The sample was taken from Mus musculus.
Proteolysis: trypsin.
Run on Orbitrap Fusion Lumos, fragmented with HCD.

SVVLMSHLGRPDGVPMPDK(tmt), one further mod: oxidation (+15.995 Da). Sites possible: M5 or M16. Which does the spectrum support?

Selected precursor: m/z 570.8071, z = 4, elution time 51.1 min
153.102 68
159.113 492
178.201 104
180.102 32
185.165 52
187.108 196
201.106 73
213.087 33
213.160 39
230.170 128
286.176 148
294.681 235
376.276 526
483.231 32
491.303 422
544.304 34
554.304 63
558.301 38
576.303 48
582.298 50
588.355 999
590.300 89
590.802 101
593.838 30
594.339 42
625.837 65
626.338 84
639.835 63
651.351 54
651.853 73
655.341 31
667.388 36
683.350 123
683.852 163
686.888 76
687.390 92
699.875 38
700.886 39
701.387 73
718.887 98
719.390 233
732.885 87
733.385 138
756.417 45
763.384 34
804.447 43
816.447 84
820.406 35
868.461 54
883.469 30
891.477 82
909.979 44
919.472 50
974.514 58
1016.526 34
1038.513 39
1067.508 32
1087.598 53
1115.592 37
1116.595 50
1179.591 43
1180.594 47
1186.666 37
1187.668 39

With the modification at M5, the peptide reads SVVLM(ox)SHLGRPDGVPMPDK(tmt). The signal assigned to b(13) 2+ at 683.350, y(4) at 719.390 and b(14) 2+ at 732.885 is compatible with M5 and not with M16.

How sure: 0.95
Annotation:
m/z 159.113: a(2)
m/z 185.165: internal-VL-CO
m/z 187.108: b(2)
m/z 213.087: internal-PD
m/z 213.160: internal-VL
m/z 230.170: tag ion
m/z 286.176: b(3)
m/z 294.681: y(3) 2+
m/z 376.276: y(1)
m/z 491.303: y(2)
m/z 588.355: y(3)
m/z 683.350: b(13) 2+
m/z 683.852: b(13) 2+ 13C
m/z 701.387: y(4)-H2O
m/z 719.390: y(4)
m/z 732.885: b(14) 2+
m/z 733.385: b(14) 2+ 13C
m/z 816.447: y(5)
m/z 883.469: b(8)